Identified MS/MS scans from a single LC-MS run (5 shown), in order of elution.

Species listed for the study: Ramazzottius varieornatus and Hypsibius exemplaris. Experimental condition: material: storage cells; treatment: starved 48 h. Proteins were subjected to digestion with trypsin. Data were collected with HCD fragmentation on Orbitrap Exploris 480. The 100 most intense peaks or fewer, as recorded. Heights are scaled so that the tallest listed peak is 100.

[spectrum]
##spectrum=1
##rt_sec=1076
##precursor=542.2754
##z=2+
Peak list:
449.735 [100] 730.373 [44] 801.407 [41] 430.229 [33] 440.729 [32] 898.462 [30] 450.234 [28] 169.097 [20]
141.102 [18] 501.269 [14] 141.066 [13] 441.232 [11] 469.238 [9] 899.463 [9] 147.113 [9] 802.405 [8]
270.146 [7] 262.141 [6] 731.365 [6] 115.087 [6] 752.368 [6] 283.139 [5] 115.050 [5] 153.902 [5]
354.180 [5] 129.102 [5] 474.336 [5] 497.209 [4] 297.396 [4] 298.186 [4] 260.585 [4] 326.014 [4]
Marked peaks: 147.113: y1 +K, 262.141: y2 +D, 430.229: y4 +PA, 501.269: y5 +A, 730.373: y7 +TQ, 801.407: y8 +A, 898.462: y9 +P, 449.735: y9 2+, 115.050: b2 +GG, 283.139: b4 +AP, 354.180: b5 +A, 129.102: y1-H2O, 440.729: y9-H2O 2+, 141.102: internal AP-CO, 169.097: internal AP, 270.146: internal PAT, 469.238: internal PATQA, 441.232: y9-H2O 2+ isotope, 450.234: y9 2+ isotope, 802.405: y8 isotope, 899.463: y9 isotope
Proposed peptides:
1. GGAPATQAPADK	0.99

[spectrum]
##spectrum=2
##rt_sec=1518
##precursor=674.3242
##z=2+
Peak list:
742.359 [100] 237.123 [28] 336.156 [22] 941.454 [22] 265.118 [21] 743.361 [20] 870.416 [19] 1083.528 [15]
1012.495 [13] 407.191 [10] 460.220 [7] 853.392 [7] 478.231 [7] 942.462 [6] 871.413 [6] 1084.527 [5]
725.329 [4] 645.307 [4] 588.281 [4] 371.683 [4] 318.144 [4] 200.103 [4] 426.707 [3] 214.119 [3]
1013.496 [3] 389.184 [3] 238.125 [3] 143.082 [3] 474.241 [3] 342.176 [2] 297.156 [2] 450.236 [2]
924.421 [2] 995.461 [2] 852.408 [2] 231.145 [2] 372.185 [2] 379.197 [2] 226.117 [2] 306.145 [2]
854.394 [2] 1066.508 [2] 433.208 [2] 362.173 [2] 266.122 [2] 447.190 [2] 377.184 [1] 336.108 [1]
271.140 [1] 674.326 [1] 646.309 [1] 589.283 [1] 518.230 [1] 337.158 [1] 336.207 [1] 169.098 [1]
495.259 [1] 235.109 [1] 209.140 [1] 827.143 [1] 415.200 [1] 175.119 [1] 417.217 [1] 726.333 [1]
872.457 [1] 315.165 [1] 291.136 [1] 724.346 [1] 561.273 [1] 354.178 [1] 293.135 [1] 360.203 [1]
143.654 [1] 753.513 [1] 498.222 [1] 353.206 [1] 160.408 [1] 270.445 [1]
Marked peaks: 175.119: y1 +R, 360.203: y4 +GAG, 417.217: y5 +G, 474.241: y6 +G, 588.281: y7 +N, 645.307: y8 +G, 742.359: y9 +P, 371.683: y9 2+, 870.416: y10 +Q, 941.454: y11 +A, 1012.495: y12 +A, 1083.528: y13 +A, 265.118: b2 +TY, 336.156: b3 +A, 407.191: b4 +A, 478.231: b5 +A, 725.329: y9-NH3, 853.392: y10-NH3, 924.421: y11-NH3, 995.461: y12-NH3, 1066.508: y13-NH3, 318.144: b3-H2O, 389.184: b4-H2O, 460.220: b5-H2O, 237.123: a2, 379.197: a4, 450.236: a5, 674.326: precursor 2+, 143.082: internal AA, 200.103: internal AQ, 214.119: internal AAA, 226.117: internal QP, 235.109: internal YA, 271.140: internal AAQ, 297.156: internal AQP, 306.145: internal YAA, 342.176: internal AAAQ, 354.178: internal AQPG, 377.184: internal YAAA, 238.125: a2 isotope, 266.122: b2 isotope, 337.158: b3 isotope, 372.185: y9 2+ isotope, 589.283: y7 isotope, 646.309: y8 isotope, 726.333: y9-NH3 isotope, 743.361: y9 isotope, 854.394: y10-NH3 isotope, 871.413: y10 isotope, 942.462: y11 isotope, 1013.496: y12 isotope, 1084.527: y13 isotope
Proposed peptides:
1. TYAAAQPGNGGGAGR	0.99

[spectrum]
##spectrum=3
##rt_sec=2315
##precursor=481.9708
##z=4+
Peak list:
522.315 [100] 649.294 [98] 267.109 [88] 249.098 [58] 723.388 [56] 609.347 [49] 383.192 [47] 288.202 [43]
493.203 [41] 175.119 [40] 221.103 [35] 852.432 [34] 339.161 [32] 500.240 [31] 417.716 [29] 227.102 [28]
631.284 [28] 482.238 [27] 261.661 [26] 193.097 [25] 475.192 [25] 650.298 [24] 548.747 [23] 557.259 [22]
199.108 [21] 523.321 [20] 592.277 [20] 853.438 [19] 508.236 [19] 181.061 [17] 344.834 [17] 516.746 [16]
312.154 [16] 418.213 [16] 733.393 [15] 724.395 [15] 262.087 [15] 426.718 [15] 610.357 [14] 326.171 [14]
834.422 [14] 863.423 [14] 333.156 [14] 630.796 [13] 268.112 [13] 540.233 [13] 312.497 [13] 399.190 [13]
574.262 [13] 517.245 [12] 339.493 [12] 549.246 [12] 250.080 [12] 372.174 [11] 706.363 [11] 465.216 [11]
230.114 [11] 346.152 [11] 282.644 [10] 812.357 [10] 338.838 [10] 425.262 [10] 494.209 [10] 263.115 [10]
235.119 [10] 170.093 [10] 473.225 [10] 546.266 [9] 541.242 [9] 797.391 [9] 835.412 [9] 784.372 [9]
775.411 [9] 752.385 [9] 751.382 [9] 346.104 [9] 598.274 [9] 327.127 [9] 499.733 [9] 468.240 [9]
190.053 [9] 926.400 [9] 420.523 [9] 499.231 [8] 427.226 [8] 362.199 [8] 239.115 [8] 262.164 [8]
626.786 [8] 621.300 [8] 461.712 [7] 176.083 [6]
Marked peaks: 175.119: y1 +R, 288.202: y2 +L, 425.262: y3 +H, 522.315: y4 +P, 261.661: y4 2+, 609.347: y5 +S, 723.388: y6 +N, 362.199: y6 2+, 852.432: y7 +E, 426.718: y7 2+, 500.240: y8 2+ +M[Oxidation], 557.259: y9 2+ +N, 267.109: b2 +EH, 493.203: b4 +PE, 592.277: b5 +V, 649.294: b6 +G, 812.357: b7 +Y, 926.400: b8 +N, 706.363: y6-NH3, 834.422: y7-H2O, 835.412: y7-NH3, 417.716: y7-H2O 2+, 468.240: y8-CH4SO 2+, 548.747: y9-NH3 2+, 249.098: b2-H2O, 346.152: b3-H2O, 475.192: b4-H2O, 574.262: b5-H2O, 631.284: b6-H2O, 239.115: a2, 621.300: a6, 199.108: internal PE-CO, 227.102: internal PE, 235.119: internal HP, 262.087: internal NM[Oxidation], 326.171: internal PEV, 383.192: internal PEVG, 262.164: y4 2+ isotope, 268.112: b2 isotope, 418.213: y7-H2O 2+ isotope, 494.209: b4 isotope, 523.321: y4 isotope, 549.246: y9-NH3 2+ isotope, 650.298: b6 isotope, 724.395: y6 isotope, 853.438: y7 isotope
Proposed peptides:
1. EHPEVGYNM[Oxidation]ENSPHLR	0.99

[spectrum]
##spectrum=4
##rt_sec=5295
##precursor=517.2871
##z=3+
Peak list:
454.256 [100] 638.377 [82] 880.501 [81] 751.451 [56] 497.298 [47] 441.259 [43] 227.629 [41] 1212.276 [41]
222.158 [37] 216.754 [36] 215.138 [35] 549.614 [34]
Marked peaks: 454.256: y4, 227.629: y4 2+, 638.377: y6 +AI, 751.451: y7 +L, 880.501: y8 +E, 497.298: y9 2+ +L
Proposed peptides:
1. SGQGNLLELAIHAAR	0.90

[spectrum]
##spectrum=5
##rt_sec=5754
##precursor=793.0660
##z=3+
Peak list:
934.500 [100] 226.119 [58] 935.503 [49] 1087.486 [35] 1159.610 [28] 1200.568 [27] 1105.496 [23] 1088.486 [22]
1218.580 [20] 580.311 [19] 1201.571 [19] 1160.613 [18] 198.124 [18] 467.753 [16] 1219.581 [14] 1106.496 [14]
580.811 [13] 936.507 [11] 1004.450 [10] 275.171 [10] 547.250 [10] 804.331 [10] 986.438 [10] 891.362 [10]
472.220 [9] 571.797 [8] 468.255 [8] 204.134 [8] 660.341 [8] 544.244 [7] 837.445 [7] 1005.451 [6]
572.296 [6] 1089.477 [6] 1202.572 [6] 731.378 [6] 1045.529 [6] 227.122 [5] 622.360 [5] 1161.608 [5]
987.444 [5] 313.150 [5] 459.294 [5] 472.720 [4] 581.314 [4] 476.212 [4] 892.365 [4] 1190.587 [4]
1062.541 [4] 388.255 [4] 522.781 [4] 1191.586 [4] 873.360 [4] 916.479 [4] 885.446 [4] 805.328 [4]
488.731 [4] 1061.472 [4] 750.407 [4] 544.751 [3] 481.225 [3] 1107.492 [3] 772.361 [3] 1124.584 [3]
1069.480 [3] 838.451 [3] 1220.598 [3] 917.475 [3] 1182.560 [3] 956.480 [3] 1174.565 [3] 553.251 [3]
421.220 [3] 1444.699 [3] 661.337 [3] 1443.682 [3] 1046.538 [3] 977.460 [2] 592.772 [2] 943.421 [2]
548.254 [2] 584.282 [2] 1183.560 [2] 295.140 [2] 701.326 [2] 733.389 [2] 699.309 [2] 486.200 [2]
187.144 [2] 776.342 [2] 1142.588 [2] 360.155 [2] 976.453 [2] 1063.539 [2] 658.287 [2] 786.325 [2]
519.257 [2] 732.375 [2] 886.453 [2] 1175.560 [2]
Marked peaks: 204.134: y2 +GK, 275.171: y3 +A, 388.255: y4 +I, 459.294: y5 +A, 622.360: y6 +Y, 750.407: y7 +Q, 837.445: y8 +S, 934.500: y9 +P, 467.753: y9 2+, 1159.610: y11 +PQ, 580.311: y11 2+, 804.331: b7, 891.362: b8 +S, 1004.450: b9 +I, 1105.496: b10 +T, 553.251: b10 2+, 1218.580: b11 +I, 1443.682: b13 +PQ, 733.389: y7-NH3, 916.479: y9-H2O, 1045.529: y10-NH3, 522.781: y10-H2O 2+, 1142.588: y11-NH3, 571.797: y11-NH3 2+, 486.200: b5-H2O, 786.325: b7-H2O, 873.360: b8-H2O, 986.438: b9-H2O, 1087.486: b10-H2O, 544.244: b10-H2O 2+, 1200.568: b11-H2O, 976.453: a9, 1190.587: a11, 198.124: internal PQ-CO, 226.119: internal PQ, 295.140: internal QPS-H2O, 313.150: internal QPS, 360.155: internal PFD, 476.212: internal PSQY, 547.250: internal PSQYA, 701.326: internal PQPSQY, 227.122: internal PQ isotope, 468.255: y9 2+ isotope, 548.254: internal PSQYA isotope, 572.296: y11-NH3 2+ isotope, 580.811: y11 2+ isotope, 581.314: y11 2+ 2nd isotope, 805.328: b7 isotope, 838.451: y8 isotope, 892.365: b8 isotope, 917.475: y9-H2O isotope, 935.503: y9 isotope, 936.507: y9 2nd isotope, 977.460: a9 isotope, 987.444: b9-H2O isotope, 1005.451: b9 isotope, 1046.538: y10-NH3 isotope, 1088.486: b10-H2O isotope, 1106.496: b10 isotope, 1107.492: b10 2nd isotope, 1160.613: y11 isotope, 1161.608: y11 2nd isotope, 1191.586: a11 isotope, 1201.571: b11-H2O isotope, 1202.572: b11-H2O 2nd isotope, 1219.581: b11 isotope
Proposed peptides:
1. SGPFDYHSITIPQPSQYAIAGK	0.99